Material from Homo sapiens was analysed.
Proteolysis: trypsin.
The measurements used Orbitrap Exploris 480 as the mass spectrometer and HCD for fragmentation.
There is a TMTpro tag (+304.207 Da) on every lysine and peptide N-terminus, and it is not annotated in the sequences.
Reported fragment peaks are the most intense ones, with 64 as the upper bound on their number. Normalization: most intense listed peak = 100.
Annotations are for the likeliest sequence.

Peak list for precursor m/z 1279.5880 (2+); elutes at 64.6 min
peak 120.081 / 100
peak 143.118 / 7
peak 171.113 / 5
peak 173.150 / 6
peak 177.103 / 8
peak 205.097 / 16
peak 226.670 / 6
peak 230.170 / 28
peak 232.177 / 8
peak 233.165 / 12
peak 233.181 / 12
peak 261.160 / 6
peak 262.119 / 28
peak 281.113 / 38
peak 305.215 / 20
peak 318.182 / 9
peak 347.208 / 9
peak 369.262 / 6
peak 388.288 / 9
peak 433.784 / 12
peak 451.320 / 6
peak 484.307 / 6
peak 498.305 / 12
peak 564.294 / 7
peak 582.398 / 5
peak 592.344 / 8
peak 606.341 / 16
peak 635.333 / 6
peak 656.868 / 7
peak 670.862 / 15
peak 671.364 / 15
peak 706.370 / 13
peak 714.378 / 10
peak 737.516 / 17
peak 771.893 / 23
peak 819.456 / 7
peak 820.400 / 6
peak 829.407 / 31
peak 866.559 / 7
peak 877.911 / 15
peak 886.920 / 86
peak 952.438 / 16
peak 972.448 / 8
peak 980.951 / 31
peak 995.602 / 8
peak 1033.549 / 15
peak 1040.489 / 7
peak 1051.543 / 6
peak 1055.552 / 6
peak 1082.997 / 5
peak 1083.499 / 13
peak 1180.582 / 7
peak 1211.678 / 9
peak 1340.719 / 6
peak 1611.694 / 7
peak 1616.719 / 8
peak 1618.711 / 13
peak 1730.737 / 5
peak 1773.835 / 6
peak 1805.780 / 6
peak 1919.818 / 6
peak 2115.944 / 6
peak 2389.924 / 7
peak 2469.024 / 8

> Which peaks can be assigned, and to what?
281.113 -> y2 | 737.516 -> b1 | 866.559 -> b2 | 995.602 -> b3 | 1211.678 -> b5 | 1340.719 -> b6 | 771.893 -> b8 2+ | 829.407 -> b9 2+ | 886.920 -> b10 2+ | 952.438 -> b11 2+ | 980.951 -> b12 2+ | 1082.997 -> b14 2+ | 820.400 -> b9-H2O 2+ | 877.911 -> b10-H2O 2+ | 143.118 -> int. GL-CO | 171.113 -> int. GL | 177.103 -> int. GF-CO | 205.097 -> int. GF | 233.165 -> int. LF-CO | 261.160 -> int. LF | 262.119 -> int. GFG | 318.182 -> int. FGL | 120.081 -> imm F | 305.215 -> tag ion | 1083.499 -> b14 2+ iso1

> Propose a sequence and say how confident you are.
KEESEESDDDMGFGLFD
ID confidence: 99%

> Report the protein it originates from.
Large ribosomal subunit protein P2 (RPLP2, P05387), residues 99 to 115 (not unique: other genes encoding it, 1).

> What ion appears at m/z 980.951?
m/z 980.951: b12 2+, the first 12 residues (KEESEESDDDMG), charge 2+.

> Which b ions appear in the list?
b1, b2, b3, b5, b6, b8, b9, b10, b11, b12 and b14.